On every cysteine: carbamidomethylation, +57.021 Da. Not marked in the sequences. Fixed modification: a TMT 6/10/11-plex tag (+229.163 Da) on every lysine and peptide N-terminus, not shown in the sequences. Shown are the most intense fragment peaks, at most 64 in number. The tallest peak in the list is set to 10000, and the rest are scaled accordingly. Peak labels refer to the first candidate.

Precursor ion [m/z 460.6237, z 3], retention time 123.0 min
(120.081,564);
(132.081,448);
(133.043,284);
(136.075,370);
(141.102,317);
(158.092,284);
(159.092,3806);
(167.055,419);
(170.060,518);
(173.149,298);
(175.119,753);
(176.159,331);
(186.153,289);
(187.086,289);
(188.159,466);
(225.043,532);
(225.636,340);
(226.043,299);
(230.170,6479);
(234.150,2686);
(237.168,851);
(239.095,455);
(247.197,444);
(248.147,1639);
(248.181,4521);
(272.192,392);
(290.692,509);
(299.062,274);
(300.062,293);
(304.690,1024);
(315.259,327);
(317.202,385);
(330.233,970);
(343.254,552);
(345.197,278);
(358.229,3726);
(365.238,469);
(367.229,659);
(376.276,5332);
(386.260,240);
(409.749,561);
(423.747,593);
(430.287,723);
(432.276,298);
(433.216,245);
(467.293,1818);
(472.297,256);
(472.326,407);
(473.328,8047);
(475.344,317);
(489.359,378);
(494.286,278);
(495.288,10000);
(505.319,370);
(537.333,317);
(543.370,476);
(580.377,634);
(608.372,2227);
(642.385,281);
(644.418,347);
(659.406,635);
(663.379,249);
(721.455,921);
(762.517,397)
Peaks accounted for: imm. W at 159.092 | intact tag at 230.170 | y2 2+ at 237.168 | b2 2+ at 248.147 | b3 2+ at 304.690 | a1 at 330.233 | b1 at 358.229 | y1 at 376.276 | a2 at 467.293 | y2 at 473.328 | b6-NH3 2+ at 494.286 | b2 at 495.288 | a3 at 580.377 | b3 at 608.372 | y3-NH3 at 642.385 | y3 at 659.406 | b4 at 721.455
Candidate: QHILWPK
Confidence: confident
Competing matches: none
Mods: only the fixed ones | Intensity explained: 66% | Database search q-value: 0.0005 | Precursor neutral mass: 1378.849 Da | Stretches of unproven order: none

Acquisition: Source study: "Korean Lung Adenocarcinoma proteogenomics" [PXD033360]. Taxonomy: Homo sapiens. Sample details: material: lung tissue; clinical group: never-smoker lung adenocarcinoma without EGFR or ALK alteration; extract: tryptic peptides, high-pH reversed-phase fraction, global proteome; fraction: 1. For digestion, trypsin was used. Setup: Q Exactive, HCD.